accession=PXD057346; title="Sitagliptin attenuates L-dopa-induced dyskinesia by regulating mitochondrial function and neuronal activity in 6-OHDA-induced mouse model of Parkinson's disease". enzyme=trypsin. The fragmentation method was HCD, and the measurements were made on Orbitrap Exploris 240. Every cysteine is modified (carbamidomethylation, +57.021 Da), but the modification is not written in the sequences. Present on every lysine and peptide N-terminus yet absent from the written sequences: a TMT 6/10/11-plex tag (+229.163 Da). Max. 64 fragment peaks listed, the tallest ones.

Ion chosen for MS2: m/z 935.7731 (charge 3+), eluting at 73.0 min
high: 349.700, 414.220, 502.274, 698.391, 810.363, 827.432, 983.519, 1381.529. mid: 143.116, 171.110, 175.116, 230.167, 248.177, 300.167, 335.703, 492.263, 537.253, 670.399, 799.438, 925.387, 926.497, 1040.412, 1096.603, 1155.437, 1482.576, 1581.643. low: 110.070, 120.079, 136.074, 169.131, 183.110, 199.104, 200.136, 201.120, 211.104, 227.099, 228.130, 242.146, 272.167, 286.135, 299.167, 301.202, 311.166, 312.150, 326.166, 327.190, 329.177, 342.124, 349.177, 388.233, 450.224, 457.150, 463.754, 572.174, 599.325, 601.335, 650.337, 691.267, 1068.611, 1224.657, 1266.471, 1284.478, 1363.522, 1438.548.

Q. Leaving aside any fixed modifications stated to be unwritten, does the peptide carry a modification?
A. No, nothing to report.

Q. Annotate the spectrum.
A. 175.12 y1, 349.18 y3, 450.22 y4, 537.25 y5, 650.34 y6, 810.36 y7, 925.39 y8, 1040.41 y9, 1155.44 y10, 1284.48 y11, 1381.53 y12, 691.27 y12^2, 1482.58 y13, 1581.64 y14, 301.20 b1, 388.23 b2, 502.27 b3, 599.33 b4, 698.39 b5, 827.43 b6, 926.50 b7, 983.52 b8, 1096.60 b9, 1224.66 b10, 1266.47 y11-18, 1363.52 y12-18, 670.40 a5, 799.44 a6, 1068.61 a9, 143.12 internal GI-28, 171.11 internal GI, 183.11 internal VT-18, 199.10 internal TP, 200.14 internal QV-28, 201.12 internal VT, 227.10 internal PE, 228.13 internal QV, 242.15 internal IQ, 286.14 internal EVG, 299.17 internal GIQ, 311.17 internal NPV, 326.17 internal PVE, 329.18 internal QVT, 342.12 internal PED, 457.15 internal PEDD, 572.17 internal PEDDD, 230.17 tag ion

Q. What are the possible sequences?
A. ASNPVEVGIQVTPEDDDCLSTSSR
Assignment confidence: 99%

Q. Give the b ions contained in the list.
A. b1, b2, b3, b4, b5, b6, b7, b8, b9 and b10.

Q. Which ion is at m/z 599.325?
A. The identity of the m/z 599.325 peak is b4: the first 4 residues (ASNP), charge 1+.